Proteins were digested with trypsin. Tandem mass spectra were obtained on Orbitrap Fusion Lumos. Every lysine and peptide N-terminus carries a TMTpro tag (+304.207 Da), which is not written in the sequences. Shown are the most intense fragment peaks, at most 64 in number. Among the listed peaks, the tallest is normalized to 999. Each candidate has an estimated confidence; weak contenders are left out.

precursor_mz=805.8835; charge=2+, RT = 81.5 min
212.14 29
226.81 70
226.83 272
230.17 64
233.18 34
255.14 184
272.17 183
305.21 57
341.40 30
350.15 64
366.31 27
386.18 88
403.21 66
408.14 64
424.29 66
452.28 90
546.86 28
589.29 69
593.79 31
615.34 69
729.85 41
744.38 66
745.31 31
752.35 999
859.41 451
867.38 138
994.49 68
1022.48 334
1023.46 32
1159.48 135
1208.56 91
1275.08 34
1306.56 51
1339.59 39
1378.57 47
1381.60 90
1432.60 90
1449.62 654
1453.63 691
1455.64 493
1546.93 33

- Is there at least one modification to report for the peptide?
  The answer is no.

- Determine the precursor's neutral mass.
  From (m/z − 1.00728) × 2 we get 1609.752 Da.

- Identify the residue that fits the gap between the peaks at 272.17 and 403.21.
  The observed gap, 131.04, agrees with the residue mass of methionine (M), 131.04.

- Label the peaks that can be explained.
  y2 at 272.17; y3 at 403.21; y4 at 589.29; y5 at 752.35; y6 at 867.38; y8 at 1159.48; b1 at 452.28; b2 at 615.34; b3 at 744.38; b4 at 859.41; b5 at 1022.48; b6 at 1208.56; b7 at 1339.59; y2-17 at 255.14; y3-17 at 386.18; a1 at 424.29; a5 at 994.49; internal YW at 350.15; internal YED at 408.14; cleaved tag at 305.21

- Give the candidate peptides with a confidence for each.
  FYEDYWMPR, probability 99%

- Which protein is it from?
  LPS biosynthesis protein WbpG (wbpG, Q6MME4), residues 290 to 298.

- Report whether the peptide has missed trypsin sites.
  No missed sites.